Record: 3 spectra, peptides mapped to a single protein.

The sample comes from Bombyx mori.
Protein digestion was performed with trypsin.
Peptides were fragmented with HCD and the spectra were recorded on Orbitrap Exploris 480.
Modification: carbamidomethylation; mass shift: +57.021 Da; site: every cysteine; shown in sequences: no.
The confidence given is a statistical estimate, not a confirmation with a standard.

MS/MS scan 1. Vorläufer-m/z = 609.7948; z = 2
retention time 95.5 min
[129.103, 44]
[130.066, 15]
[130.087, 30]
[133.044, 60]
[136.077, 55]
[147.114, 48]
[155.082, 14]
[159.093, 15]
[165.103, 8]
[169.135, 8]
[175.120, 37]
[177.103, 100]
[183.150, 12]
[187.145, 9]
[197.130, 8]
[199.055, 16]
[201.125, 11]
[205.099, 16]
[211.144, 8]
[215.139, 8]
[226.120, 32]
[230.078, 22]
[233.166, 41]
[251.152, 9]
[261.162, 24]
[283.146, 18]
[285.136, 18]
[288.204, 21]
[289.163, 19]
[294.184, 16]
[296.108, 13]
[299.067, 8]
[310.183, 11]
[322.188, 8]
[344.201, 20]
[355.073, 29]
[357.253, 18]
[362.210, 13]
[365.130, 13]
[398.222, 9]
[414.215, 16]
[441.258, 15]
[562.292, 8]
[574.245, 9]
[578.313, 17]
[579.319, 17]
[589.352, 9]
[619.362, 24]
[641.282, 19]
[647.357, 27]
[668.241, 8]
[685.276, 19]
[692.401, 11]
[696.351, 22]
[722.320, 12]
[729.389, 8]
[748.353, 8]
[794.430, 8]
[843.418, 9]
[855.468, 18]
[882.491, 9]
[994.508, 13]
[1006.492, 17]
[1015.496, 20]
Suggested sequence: GFCYLHFFK
Assignment confidence: 0.99
Peak assignments:
129.103 y1-18
130.087 y1-17
133.044 imm. C(cam)
136.077 imm. Y
147.114 y1
177.103 a2
205.099 b2
294.184 y2
365.130 b3
398.222 internal LHF
414.215 internal YLH
441.258 y3
574.245 internal CYLH
578.313 y4
641.282 b5

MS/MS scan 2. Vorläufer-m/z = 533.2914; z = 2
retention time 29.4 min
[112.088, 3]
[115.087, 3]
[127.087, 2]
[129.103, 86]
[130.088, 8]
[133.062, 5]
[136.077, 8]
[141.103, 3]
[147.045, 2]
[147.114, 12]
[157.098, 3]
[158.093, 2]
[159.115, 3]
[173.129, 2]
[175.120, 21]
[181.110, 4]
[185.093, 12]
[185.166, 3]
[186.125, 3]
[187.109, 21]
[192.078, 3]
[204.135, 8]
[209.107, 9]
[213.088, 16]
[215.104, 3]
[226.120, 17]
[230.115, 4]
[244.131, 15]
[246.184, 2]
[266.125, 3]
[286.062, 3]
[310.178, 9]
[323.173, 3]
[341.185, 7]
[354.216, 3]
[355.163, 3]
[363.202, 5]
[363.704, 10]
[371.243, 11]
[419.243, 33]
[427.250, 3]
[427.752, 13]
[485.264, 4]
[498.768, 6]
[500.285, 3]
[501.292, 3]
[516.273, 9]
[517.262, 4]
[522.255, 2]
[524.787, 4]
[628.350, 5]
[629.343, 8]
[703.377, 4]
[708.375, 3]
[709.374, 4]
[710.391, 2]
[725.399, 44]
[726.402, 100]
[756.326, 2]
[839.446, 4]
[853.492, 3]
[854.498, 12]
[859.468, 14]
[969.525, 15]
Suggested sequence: PDKPQEPVR
Assignment confidence: 0.99
Peak assignments:
112.088 imm. R-17
158.093 y1-17
175.120 y1
185.093 a2
213.088 b2
323.173 b3-18
341.185 b3
354.216 y3-17
355.163 internal PQE
363.202 y6^2
371.243 y3
427.250 y7^2
500.285 y4
628.350 y5
708.375 y6-17
725.399 y6
853.492 y7

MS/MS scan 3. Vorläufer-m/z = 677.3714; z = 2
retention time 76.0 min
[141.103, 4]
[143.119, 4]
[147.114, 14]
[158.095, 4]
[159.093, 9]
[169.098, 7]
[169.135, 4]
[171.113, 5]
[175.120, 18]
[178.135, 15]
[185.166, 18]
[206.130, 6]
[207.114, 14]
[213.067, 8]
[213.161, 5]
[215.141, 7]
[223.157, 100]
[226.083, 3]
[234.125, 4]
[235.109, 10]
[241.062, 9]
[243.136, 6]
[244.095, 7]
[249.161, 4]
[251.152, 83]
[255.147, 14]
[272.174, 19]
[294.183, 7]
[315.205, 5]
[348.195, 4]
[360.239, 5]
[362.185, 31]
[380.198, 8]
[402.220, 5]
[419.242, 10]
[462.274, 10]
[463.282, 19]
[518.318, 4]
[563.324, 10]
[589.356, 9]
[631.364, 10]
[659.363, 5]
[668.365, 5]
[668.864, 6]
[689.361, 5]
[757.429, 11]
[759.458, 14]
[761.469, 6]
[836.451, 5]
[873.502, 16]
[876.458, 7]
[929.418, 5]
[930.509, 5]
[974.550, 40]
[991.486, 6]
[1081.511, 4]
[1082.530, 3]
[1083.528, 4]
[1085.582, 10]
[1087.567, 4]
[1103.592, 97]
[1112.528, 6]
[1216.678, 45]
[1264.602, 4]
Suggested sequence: HLETNGLAVFPR
Assignment confidence: 0.99
Peak assignments:
143.119 internal GL-28
158.095 y1-17
171.113 internal GL
175.120 y1
215.141 internal LE-28
223.157 a2
243.136 internal LE
251.152 b2
255.147 y2-17
272.174 y2
362.185 b3-18
380.198 b3
402.220 y3-17
419.242 y3
518.318 y4
589.356 y5
668.365 parent-18^2
668.864 parent-17^2
759.458 y7
873.502 y8
974.550 y9
1085.582 y10-18
1103.592 y10
1216.678 y11

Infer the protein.
Methenyltetrahydrofolate synthase domain-containing protein (A0A8R2AK25).

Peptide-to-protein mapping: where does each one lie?
HLETNGLAVFPR (40-51), PDKPQEPVR (86-94), GFCYLHFFK (397-405).

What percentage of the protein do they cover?
In residues: 30 of 477, or 6%.